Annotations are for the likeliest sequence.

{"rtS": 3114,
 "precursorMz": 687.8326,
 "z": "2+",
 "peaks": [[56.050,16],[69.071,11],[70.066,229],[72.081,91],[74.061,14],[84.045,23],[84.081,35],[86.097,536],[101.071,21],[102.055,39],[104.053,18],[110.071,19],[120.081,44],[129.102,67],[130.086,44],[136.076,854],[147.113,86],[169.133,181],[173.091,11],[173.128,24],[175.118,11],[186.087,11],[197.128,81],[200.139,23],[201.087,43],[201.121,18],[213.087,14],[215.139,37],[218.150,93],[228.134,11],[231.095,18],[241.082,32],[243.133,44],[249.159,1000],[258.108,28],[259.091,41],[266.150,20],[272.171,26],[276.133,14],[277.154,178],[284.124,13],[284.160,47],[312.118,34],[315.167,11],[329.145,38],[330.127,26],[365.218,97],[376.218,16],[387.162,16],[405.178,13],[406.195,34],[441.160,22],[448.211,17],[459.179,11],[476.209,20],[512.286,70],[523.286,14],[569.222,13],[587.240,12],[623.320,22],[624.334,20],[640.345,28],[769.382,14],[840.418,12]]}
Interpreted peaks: y1 (147.113), y2 (218.150), y3 (365.218), y4 (512.286), y5 (640.345), y6 (769.382), y7 (840.418), b2 (277.154), b3 (406.195), y1-H2O (129.102), y1-NH3 (130.086), y2-H2O (200.139), y2-NH3 (201.121), y5-NH3 (623.320), a2 (249.159), int EA-CO (173.091), int EA (201.087), int IE-CO (215.139), int EE-CO (231.095), int EE-H2O (241.082), int IE (243.133), int EQ (258.108), int EE (259.091), int QF (276.133), int EEA-H2O (312.118), int AEQ (329.145), int EEA (330.127), int EQF (405.178), Imm-E-H2O (84.045), Imm-K-NH3 (84.081), Imm-L/I (86.097), Imm-Q (101.071), Imm-E (102.055), Imm-F (120.081), Imm-Y (136.076)
Ranking:
1) YIEEAEQFFAK (very strong, 99%)
PTMs: none | Mass error: +0.2 ppm | Intensity explained: 79% | Source protein: DedA family protein (FTRO_0012290, A0A3F3HD09) | Position in protein: 114-124 | Observed mass: 1373.651 Da | Residues whose order the peaks leave open: Y1-I2

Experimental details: Source species: Fructobacillus tropaeoli. Experimental condition: strain: CRL 2034; material: cell-free extract; medium: MRSf; time: 24 h growth; extract: size-exclusion chromatography selenium peak fraction, trypsin digest. The protease used was trypsin. MS/MS on Q Exactive HF, fragmentation by HCD.